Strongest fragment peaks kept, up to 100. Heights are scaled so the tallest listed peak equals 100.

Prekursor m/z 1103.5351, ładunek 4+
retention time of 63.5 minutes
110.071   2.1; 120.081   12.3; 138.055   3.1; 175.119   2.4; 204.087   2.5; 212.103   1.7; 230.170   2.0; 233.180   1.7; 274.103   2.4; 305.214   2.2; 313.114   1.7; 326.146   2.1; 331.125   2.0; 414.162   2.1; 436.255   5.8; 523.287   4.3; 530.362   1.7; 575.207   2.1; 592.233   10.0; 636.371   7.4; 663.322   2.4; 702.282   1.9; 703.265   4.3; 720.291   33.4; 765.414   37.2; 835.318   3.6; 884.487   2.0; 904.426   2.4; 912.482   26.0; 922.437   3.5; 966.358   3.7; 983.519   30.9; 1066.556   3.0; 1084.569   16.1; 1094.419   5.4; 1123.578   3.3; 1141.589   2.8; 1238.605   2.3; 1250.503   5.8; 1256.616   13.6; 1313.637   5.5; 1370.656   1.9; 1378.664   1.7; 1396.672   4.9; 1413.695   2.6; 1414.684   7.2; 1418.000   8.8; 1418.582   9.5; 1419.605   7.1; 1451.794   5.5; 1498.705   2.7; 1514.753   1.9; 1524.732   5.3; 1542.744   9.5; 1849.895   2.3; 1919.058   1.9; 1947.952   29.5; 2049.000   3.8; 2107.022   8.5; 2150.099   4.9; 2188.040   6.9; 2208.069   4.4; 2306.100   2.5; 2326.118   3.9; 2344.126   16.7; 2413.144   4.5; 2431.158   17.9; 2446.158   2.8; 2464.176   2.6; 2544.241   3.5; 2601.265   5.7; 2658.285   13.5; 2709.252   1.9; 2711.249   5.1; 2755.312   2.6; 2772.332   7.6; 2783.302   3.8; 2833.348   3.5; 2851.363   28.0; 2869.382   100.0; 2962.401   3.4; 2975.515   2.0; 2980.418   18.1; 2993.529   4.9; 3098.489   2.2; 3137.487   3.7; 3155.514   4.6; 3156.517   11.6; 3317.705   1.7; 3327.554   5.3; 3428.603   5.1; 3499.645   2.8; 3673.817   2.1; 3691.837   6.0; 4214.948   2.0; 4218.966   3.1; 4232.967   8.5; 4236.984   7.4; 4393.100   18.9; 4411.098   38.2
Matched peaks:
- y(1) +R, 175.119
- y(4) +PC(cam)C(cam), 592.233
- y(5) +Q, 720.291
- y(6) +D, 835.318
- y(7) +M, 966.358
- y(8) +Q, 1094.419
- y(10) +GV, 1250.503
- y(14), 1947.952
- y(15) +T, 2049.000
- y(18) +HTG, 2344.126
- y(19) +S, 2431.158
- y(20) +L, 2544.241
- y(21) +G, 2601.265
- y(22) +G, 2658.285
- y(23) +N, 2772.332
- y(24) +P, 2869.382
- y(26) +TQ, 3098.489
- y(27) +G, 3155.514
- y(29) +GD, 3327.554
- y(30) +T, 3428.603
- y(31) +A, 3499.645
- b(1) +(tmtpro)-M, 436.255
- b(2) +S, 523.287
- b(3) +L, 636.371
- b(4) +E, 765.414
- b(5) +F, 912.482
- b(6) +A, 983.519
- b(7) +T, 1084.569
- b(8) +G, 1141.589
- b(9) +D, 1256.616
- b(10) +G, 1313.637
- b(11) +T, 1414.684
- b(12) +Q, 1542.744
- b(20), 2306.100
- b(22) +GT, 2464.176
- b(24) +PK(tmtpro), 2993.529
- b(28), 3317.705
- b(31) +QMD, 3691.837
- b(35), 4236.984
- y(4)-NH3, 575.207
- y(5)-NH3, 703.265
- y(18)-H2O, 2326.118
- y(19)-H2O, 2413.144
- y(23)-NH3, 2755.312
- y(24)-H2O, 2851.363
- y(25)-NH3, 2980.418
- y(27)-H2O, 3137.487
- b(7)-H2O, 1066.556
- b(8)-H2O, 1123.578
- b(9)-H2O, 1238.605
- b(11)-H2O, 1396.672
- b(12)-H2O, 1524.732
- b(19)-NH3, 2188.040
- b(22)-H2O, 2446.158
- b(24)-H2O, 2975.515
- b(31)-H2O, 3673.817
- b(35)-H2O, 4218.966
- a(5), 884.487
- a(12), 1514.753
- prec, 4411.098
- int. PN, 212.103
- int. TGD, 274.103
- int. SHT, 326.146
- int. TGDG, 331.125
- int. PK(tmtpro), 530.362
- immonium H, 110.071
- immonium F, 120.081
- cleaved tag, 305.214
- y(27) iso1, 3156.517
Likeliest peptide: (tmtpro)-MSLEFATGDGTQPNGGLSHTGTPK(tmtpro)PAGVQMDQPC(cam)C(cam)R
Confidence in the match: near certain
Lower-ranked matches: none
PTMs: a TMTpro tag on the N-terminus, a TMTpro tag on K24, carbamidomethylation on C34 and carbamidomethylation on C35; Theoretical neutral mass: 4410.1110 Da; Mass error: +0.1 ppm; Share of listed intensity explained: 83%; Bonds covered: 29 of 35; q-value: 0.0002; Measured neutral mass: 4410.111 Da

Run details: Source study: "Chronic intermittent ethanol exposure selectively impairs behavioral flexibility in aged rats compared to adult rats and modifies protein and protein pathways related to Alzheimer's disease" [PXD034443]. In terms of species, the sample is from Rattus norvegicus. Protease used: trypsin. Analysis was carried out on Q Exactive HF.